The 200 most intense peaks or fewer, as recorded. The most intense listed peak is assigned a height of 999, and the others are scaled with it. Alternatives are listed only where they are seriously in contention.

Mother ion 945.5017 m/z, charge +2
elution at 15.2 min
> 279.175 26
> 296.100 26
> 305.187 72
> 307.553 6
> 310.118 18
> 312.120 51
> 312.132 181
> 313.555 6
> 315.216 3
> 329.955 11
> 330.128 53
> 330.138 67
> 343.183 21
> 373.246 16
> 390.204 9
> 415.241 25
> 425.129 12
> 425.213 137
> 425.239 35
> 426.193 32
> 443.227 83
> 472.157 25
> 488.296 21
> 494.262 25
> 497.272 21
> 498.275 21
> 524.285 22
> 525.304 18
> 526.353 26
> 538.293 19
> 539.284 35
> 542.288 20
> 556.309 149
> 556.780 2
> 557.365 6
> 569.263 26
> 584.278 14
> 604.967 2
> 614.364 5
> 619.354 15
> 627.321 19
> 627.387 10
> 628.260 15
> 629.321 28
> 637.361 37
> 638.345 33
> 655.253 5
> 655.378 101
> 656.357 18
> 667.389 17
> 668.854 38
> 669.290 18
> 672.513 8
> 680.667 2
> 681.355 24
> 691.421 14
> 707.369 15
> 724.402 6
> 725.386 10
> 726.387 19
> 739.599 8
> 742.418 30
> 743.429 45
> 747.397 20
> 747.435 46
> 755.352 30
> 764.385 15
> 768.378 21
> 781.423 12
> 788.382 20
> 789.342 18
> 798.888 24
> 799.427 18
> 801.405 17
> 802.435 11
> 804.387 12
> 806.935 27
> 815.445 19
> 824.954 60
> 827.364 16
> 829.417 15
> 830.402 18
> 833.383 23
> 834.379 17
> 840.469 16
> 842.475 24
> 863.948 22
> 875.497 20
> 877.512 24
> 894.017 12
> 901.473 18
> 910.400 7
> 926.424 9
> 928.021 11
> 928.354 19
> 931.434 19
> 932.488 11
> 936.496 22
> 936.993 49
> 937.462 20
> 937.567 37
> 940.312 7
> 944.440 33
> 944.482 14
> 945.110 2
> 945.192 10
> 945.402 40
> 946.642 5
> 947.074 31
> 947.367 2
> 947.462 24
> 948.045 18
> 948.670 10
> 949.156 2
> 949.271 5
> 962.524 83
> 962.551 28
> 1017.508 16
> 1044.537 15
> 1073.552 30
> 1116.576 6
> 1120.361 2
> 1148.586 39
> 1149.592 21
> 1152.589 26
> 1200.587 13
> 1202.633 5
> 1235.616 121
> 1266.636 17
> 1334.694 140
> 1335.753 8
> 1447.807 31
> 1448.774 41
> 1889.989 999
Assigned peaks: 305.187 -> y3 +SAK; 747.435 -> y7; 875.497 -> y9 +GA; 962.524 -> y10 +S; 1148.586 -> y12 +GE; 1235.616 -> y13 +S; 1334.694 -> y14 +V; 724.402 -> y15++ +I; 330.138 -> b3 +NQS; 443.227 -> b4 +I; 556.309 -> b5 +I; 655.378 -> b6 +V; 742.418 -> b7 +S; 799.427 -> b8 +G; 1200.587 -> b13; 1073.552 -> y11-H2O; 815.445 -> y17-H2O++; 312.132 -> b3-H2O; 425.213 -> b4-H2O; 426.193 -> b4-NH3; 538.293 -> b5-H2O; 539.284 -> b5-NH3; 637.361 -> b6-H2O; 638.345 -> b6-NH3; 725.386 -> b7-NH3; 781.423 -> b8-H2O; 863.948 -> b18-NH3++; 627.387 -> a6; 936.496 -> p-H2O++; 936.993 -> p-NH3++; 1889.989 -> p; 1149.592 -> y12 isotope
Candidate sequences: {"NQSIIVSGESGAGK(+57.02)TVSAK": "70%", "something unlisted": "30%"}
Observed mass: 1888.989 Da

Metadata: Organism(s): Mus musculus. The sample: material: bone marrow myeloma cells; treatment: immunoprecipitation with anti-YBX1 antibody; extract: YBX1 immunoprecipitate, in-gel trypsin digest. Protein digestion was performed with trypsin. Spectra were acquired by CID fragmentation; the instrument was Q Exactive HF.